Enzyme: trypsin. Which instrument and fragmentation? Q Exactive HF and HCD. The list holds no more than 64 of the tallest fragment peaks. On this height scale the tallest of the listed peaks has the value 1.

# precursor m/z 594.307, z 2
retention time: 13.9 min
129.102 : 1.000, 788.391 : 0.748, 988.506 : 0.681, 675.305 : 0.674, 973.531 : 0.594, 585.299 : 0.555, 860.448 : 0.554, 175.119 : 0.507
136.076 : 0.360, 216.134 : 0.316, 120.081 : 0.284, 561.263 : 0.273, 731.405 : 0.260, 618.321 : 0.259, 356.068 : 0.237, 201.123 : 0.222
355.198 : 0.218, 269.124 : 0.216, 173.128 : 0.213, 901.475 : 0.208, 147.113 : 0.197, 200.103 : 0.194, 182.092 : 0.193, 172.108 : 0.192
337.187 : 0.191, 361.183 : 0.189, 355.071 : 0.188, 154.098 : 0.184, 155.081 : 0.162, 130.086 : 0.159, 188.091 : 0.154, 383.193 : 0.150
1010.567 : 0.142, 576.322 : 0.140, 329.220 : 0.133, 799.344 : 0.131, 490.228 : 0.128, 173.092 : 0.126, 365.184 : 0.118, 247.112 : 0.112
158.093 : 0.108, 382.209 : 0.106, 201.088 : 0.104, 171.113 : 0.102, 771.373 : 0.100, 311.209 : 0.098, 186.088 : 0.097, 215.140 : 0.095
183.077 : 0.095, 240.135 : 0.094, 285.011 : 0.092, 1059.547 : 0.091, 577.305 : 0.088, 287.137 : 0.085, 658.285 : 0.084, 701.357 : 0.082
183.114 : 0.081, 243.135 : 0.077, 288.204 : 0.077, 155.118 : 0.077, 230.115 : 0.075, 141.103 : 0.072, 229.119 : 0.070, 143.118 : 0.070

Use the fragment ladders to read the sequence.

Charge 2+ and m/z 594.307 put the neutral mass of the precursor at 1186.599 Da.

Reading from the C-terminal end, the y series starts at water plus a proton (19.018):
y1 175.119: +156.101 = R
y ion 361.183: +186.064 = possibly W, or A + D, or E + G
y ion 490.228: +129.045 = E
y ion 561.263: +71.035 = A
y ion 675.305: +114.042 = N
y ion 788.391: +113.086 = L/I
y ion 901.475: +113.084 = L/I
y ion 988.506: +87.031 = S
y ion 1059.547: +71.041 = A
From the last y ion to the intact peptide (MH+): 128.06 = Q

b series, read from the N-terminus, starting from a proton (1.007):
b2 200.103: +199.096 = possibly A + Q
b3 287.137: +87.034 = S

What the steps support is QASLLNAE[186.064 Da]R; they leave the rest open. Leu and Ile weigh the same, so both are written L.

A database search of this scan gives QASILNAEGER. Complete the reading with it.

186.064 Da is GE, whose residues add up to 186.064.
Calculated mass 1186.594 Da; observed 1186.599 Da.

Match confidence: 99%
Annotation: 788.391 -> y7+, 988.506 -> y9+, 675.305 -> y6+, 585.299 -> parent-H2O++, 175.119 -> y1+, 561.263 -> y5+, 201.123 -> internal SI, 269.124 -> b3-H2O+, 173.128 -> internal SI-CO, 901.475 -> y8+, 200.103 -> b2+, 182.092 -> b2-H2O+, 172.108 -> a2+, 361.183 -> y3+, 383.193 -> b4-NH3+, 490.228 -> y4+, 173.092 -> internal AE-CO, 158.093 -> y1-NH3+, 382.209 -> b4-H2O+, 201.088 -> internal AE, 186.088 -> internal NA, 183.077 -> b2-NH3+, 1059.547 -> y10+, 287.137 -> b3+, 658.285 -> y6-NH3+, 183.114 -> internal SI-H2O